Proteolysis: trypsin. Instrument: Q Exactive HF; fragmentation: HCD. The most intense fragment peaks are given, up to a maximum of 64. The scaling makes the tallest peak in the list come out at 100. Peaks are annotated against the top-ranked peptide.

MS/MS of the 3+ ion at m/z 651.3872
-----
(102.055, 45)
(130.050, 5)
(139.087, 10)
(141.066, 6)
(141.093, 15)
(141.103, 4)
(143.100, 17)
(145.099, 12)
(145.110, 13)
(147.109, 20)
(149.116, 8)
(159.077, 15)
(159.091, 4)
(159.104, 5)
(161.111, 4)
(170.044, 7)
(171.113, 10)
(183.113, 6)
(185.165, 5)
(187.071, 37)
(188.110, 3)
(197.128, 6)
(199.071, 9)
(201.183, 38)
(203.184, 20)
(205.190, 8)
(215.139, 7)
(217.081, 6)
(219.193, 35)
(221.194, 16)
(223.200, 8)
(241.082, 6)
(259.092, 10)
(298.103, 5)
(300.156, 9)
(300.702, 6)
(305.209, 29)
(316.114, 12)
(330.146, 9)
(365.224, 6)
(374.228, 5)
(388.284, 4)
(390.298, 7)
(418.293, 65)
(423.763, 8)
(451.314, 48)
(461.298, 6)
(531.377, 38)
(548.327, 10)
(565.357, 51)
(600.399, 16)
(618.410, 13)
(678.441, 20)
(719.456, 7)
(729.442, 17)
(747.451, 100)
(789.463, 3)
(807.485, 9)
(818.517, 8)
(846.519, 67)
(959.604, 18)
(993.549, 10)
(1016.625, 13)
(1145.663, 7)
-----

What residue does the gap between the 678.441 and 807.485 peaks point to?
A residue mass of 129.043, that of glutamate (E), matches the observed gap of 129.044.

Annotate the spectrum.
mz,ion
451.31,y1
565.36,y2
678.44,y3
807.49,y4
993.55,y6
418.29,b1
531.38,b2
618.41,b3
747.45,b4
846.52,b5
959.60,b6
1016.63,b7
1145.66,b8
548.33,y2-NH3
789.46,y4-H2O
600.40,b3-H2O
729.44,b4-H2O
390.30,a1
719.46,a4
159.08,GE-CO internal
171.11,LG internal
187.07,GE internal
199.07,SE-H2O internal
217.08,SE internal
241.08,EE-H2O internal
259.09,EE internal
298.10,GEE-H2O internal
300.16,LGE internal
316.11,GEE internal
102.06,E immonium
305.21,intact tag

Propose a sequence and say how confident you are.
[iTRAQ8plex]-ILSEVLGEELNK[iTRAQ8plex] (confidence 0.99)

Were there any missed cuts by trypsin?
None were missed.